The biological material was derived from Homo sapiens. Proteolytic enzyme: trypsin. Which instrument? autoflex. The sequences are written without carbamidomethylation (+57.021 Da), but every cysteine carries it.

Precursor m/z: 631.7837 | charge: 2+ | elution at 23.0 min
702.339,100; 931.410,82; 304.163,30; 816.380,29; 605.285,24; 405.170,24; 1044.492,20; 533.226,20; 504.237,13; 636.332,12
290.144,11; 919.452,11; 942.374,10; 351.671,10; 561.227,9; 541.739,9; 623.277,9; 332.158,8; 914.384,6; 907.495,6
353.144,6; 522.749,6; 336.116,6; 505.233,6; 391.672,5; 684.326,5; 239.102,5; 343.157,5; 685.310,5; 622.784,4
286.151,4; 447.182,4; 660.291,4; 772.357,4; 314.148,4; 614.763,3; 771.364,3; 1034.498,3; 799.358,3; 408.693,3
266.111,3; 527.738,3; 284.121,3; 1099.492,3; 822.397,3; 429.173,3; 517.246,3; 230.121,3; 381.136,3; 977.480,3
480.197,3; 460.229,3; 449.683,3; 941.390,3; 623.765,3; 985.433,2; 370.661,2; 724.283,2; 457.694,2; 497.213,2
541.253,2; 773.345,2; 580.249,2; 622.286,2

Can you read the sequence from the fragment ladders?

Precursor (2+) at m/z 631.7837: neutral mass 1261.553 Da.

The y ladder begins at 19.018 (water plus a proton) and is read from the C-terminus:
y2 290.144: +271.126 = a gap that fits D + R (order open)
y3 405.170: +115.026 = D
y4 504.237: +99.067 = V
y5 605.285: +101.048 = T
y6 702.339: +97.054 = P
y7 816.380: +114.041 = N
y8 931.410: +115.030 = D
y9 1044.492: +113.082 = L/I
What remains between the final y ion and the whole peptide (MH+)? 218.07 = a gap that fits A + M(+15.99), or M + S (order open)

Here is the b series, read from the N-terminus and starting from a proton (1.007):
b? 332.158: +331.151 = a gap of unknown composition
b? 447.182: +115.024 = D
b? 561.227: +114.045 = N

Sequence with mass gaps: [218.07 Da]LDNPTVD[271.126 Da]. I and L are not distinguished.

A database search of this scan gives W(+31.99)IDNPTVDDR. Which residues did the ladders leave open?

- W(+31.99): calculated 218.069, observed 218.07
- DR: calculated 271.128, observed 271.126
Total: 1261.557 Da calculated, 1261.553 Da from the precursor.

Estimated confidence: very likely, 90%
Fragment assignments:
| m/z | ion |
|---|---|
| 702.339 | y6 |
| 931.410 | y8 |
| 304.163 | a2 |
| 816.380 | y7 |
| 605.285 | y5 |
| 405.170 | y3 |
| 1044.492 | y9 |
| 504.237 | y4 |
| 290.144 | y2 |
| 351.671 | y6++ |
| 561.227 | b4 |
| 332.158 | b2 |
| 914.384 | y8-NH3 |
| 522.749 | y9++ |
| 684.326 | y6-H2O |
| 343.157 | y6-NH3++ |
| 685.310 | y6-NH3 |
| 622.784 | p-H2O++ |
| 447.182 | b3 |
| 314.148 | b2-H2O |
| 799.358 | y7-NH3 |
| 408.693 | y7++ |
| 429.173 | b3-H2O |
| 457.694 | y8-NH3++ |